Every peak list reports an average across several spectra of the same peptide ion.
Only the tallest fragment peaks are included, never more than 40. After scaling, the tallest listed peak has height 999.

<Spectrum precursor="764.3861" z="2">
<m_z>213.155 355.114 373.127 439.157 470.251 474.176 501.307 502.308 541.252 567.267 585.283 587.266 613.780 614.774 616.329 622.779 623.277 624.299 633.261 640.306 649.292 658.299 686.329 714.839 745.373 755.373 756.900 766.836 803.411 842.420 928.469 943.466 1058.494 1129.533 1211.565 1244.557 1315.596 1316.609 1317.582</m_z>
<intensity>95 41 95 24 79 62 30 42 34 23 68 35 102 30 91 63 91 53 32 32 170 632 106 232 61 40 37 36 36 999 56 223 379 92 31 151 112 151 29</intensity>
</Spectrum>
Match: VLAN[Deamidated]ADTPEDALAAR
Confidence: 0.99
Other contenders: n/a
Modified residues: deamidation on N4
Elemental formula: C64H106N18O25
Theoretical neutral mass: 1526.7577 Da
Bonds covered: 11 of 14
Protein match: Pyruvate, phosphate dikinase 2 (PPDK2, Q42368)
Species: Zea mays
Peak annotations: b2 213.155 | internal AN[Deamidated]AD 373.127 | b5 470.251 | y5 501.307 | b6-H2O 567.267 | b6 585.283 | y12-H2O++ 613.780 | y6 616.329 | y12++ 622.779 | y12++ isotope 623.277 | y13-H2O++ 649.292 | y13++ 658.299 | b7 686.329 | y14++ 714.839 | y7 745.373 | parent-H2O++ 755.373 | y8 842.420 | y9 943.466 | y10 1058.494 | y11 1129.533 | b12 1211.565 | y12 1244.557 | y13 1315.596 | y13 isotope 1316.609

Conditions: Organism: Zea mays. Fragmentation: CID.